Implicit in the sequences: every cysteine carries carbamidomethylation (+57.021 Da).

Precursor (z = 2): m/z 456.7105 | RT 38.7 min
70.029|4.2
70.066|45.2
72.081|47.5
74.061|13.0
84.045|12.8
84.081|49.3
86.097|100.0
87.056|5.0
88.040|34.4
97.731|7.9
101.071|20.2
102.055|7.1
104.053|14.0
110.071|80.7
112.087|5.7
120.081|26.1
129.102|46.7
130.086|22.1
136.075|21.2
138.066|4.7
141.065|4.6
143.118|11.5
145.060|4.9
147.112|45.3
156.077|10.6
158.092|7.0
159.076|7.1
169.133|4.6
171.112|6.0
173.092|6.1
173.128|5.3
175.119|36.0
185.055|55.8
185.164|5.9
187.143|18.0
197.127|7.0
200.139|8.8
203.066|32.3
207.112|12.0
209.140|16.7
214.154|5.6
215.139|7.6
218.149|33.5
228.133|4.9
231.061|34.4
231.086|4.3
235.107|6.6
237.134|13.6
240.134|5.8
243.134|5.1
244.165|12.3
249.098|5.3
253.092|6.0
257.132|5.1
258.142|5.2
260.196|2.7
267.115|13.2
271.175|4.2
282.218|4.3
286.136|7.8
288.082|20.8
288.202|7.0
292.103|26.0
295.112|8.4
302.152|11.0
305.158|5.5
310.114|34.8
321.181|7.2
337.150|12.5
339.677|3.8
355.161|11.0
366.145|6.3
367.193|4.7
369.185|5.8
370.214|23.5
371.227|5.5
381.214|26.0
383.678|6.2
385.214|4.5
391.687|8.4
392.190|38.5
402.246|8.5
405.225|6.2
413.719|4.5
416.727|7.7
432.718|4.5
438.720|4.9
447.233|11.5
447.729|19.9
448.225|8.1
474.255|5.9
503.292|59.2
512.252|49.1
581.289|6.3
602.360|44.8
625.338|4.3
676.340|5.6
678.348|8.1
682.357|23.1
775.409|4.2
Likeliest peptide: DDGIMYAK
Probability: 99%
Modified residues: none
Elemental formula: C39H61N9O14S
Mass error: +0.6 ppm
Explained intensity: 36%
Backbone bonds with an ion: 6 of 7
From protein: Neutral cholesterol ester hydrolase 1 (Nceh1, Q8BLF1)
Protein positions: 352-359
Precursor neutral mass: 911.406 Da
Annotation:
- immonium L/I, 86.097
- immonium K-NH3, 84.081
- y(4), 512.252
- y(1)-H2O, 129.102
- y(1), 147.112
- a(1), 88.040
- b(2), 231.061
- y(2), 218.149
- a(2), 203.066
- y(3), 381.214
- y(6), 682.357
- y(1)-NH3, 130.086
- immonium Y, 136.075
- b(3), 288.082
- immonium M, 104.053
- internal GIM, 302.152
- y(2)-H2O, 200.139
- internal MYA, 366.145
- y(5), 625.338

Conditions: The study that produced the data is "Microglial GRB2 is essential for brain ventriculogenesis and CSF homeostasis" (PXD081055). organism=Mus musculus. Recorded for this sample: material: whole brain; genotype: microglia-specific Grb2 knockout (Cx3cr1-Cre Grb2 fl/fl); health: hydrocephalus. Enzymatic digestion was performed using trypsin. The spectra come from Q Exactive Plus, and fragmentation was by HCD.